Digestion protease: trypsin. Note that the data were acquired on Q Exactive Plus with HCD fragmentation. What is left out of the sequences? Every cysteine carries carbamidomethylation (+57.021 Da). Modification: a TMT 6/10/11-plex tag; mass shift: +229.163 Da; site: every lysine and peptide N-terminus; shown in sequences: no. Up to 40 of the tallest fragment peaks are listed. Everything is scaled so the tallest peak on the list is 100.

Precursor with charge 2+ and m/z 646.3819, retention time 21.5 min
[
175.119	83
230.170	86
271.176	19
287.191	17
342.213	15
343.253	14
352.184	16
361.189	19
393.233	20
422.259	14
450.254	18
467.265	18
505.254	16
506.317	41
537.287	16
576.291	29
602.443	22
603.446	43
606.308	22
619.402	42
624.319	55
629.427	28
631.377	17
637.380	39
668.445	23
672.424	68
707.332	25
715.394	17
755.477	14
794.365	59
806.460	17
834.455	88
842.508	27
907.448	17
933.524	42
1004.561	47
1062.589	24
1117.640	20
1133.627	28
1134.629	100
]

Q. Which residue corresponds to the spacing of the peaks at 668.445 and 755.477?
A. Observed difference: 87.032. Matching residue: serine (S). Residue mass: 87.032.

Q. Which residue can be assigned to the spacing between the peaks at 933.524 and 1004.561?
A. The residue mass of alanine (A) is 71.037, which matches the gap of 71.037.

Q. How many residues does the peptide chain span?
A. Peptide length = 10 residues.

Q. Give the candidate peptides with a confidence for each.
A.
1) GYSSPIVALR (0.99)

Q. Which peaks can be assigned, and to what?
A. [(834.455, "b_6"), (230.170, "cleaved tag"), (175.119, "y_1"), (624.319, "b_4"), (1004.561, "b_8"), (933.524, "b_7"), (637.380, "precursor-H2O++"), (842.508, "y_8"), (668.445, "y_6"), (606.308, "b_4-H2O"), (1117.640, "b_9"), (271.176, "y_2-NH3"), (450.254, "b_2"), (806.460, "a_6"), (287.191, "b_1"), (537.287, "b_3"), (342.213, "y_3-NH3"), (422.259, "a_2"), (755.477, "y_7")]

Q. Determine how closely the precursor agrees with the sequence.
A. -0.5 ppm, based on a calculated m/z of 646.3822.